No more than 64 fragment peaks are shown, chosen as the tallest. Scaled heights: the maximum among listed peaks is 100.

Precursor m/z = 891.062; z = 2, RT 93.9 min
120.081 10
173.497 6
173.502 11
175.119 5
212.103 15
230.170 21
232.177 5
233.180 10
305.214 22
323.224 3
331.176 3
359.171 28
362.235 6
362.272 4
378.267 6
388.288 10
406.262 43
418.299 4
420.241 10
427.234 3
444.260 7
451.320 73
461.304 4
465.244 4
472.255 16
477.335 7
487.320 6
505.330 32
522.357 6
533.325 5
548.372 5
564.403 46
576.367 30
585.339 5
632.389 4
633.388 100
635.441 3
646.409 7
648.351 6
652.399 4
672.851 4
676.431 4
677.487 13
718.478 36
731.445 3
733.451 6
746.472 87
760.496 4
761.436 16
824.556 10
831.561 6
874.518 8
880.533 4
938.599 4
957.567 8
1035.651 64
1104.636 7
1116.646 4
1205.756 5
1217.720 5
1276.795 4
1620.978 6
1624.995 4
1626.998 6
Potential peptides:
- [TMTpro]-TVAGIPNFILK[TMTpro] (prob. 99%)
Mods: a TMTpro tag on the N-terminus and a TMTpro tag on K11
Share of listed intensity explained: 75%
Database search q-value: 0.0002
Peak annotations: 451.320 is y1, 564.403 is y2, 677.487 is y3, 824.556 is y4, 938.599 is y5, 1035.651 is y6, 1205.756 is y8, 1276.795 is y9, 406.262 is b1, 505.330 is b2, 576.367 is b3, 633.388 is b4, 746.472 is b5, 957.567 is b7, 1104.636 is b8, 1217.720 is b9, 487.320 is b2-H2O, 378.267 is a1, 477.335 is a2, 548.372 is a3, 718.478 is a5, 212.103 is int PN, 359.171 is int PNF, 472.255 is int IPNF, 585.339 is int PNFIL, 120.081 is Imm-F, 305.214 is cleaved tag
Looks chimeric with: [TMTpro]-VEDIILEHSVTDGLLGPGAK[TMTpro] (3+), giving 522.357 is y2, 533.325 is b2, 648.351 is b3, 676.431 is y4, 733.451 is y5, 761.436 is b4, 874.518 is b5, 1116.646 is b7

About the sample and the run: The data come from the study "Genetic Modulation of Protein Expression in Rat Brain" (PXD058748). In terms of species, the sample is from Rattus norvegicus. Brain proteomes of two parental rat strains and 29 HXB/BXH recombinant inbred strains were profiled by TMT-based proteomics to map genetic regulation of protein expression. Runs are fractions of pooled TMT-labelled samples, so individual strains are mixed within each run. Recorded for this sample: material: whole brain. Protease: trypsin. Note that the data were acquired on Orbitrap Fusion with HCD fragmentation.